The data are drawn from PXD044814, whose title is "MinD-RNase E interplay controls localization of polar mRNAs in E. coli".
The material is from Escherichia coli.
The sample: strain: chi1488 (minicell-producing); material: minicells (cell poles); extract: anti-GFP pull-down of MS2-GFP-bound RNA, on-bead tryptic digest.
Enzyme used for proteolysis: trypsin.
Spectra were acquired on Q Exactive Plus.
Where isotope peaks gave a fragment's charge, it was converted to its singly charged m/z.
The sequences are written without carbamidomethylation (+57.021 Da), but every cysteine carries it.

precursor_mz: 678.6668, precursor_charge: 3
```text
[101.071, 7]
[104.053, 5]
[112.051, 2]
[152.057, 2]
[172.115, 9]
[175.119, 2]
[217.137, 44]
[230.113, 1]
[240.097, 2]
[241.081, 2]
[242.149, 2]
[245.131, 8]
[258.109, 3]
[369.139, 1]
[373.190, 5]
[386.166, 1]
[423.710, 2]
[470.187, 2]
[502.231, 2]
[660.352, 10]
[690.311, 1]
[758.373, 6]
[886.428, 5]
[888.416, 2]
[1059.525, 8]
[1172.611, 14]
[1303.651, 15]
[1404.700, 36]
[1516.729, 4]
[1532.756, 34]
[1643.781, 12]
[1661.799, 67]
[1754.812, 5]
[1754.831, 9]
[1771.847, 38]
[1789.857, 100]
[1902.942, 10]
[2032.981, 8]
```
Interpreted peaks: 175.119 y1 +R; 660.352 y6; 423.710 y8 2+ +AD; 1059.525 y10 +NV; 1172.611 y11 +L; 1303.651 y12 +M; 1404.700 y13 +T; 1532.756 y14 +Q; 1661.799 y15 +E; 1789.857 y16 +Q; 1902.942 y17 +I; 245.131 b2 +MI; 373.190 b3 +Q; 502.231 b4 +E; 758.373 y14-NH3 2+; 1643.781 y15-H2O; 1771.847 y16-H2O; 886.428 y16-H2O 2+; 217.137 a2; 230.113 internal-QT; 240.097 internal-QE-H2O; 242.149 internal-IQ; 258.109 internal-QE; 386.166 internal-QEQ; 101.071 Imm-Q; 104.053 Imm-M
Possible sequences: {"MIQEQTMLNVADNSGARR": "99%"}
Theoretical neutral mass: 2032.9782 Da; Precursor error: +0.2 ppm; Bond coverage: 11 of 17; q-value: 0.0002; Protein match: Large ribosomal subunit protein uL14 (rplN, P0ADY5); Position in protein: 1-18; Protein's organism: Escherichia coli; Residues whose order the peaks leave open: N9-V10, A11-D12, N13-R17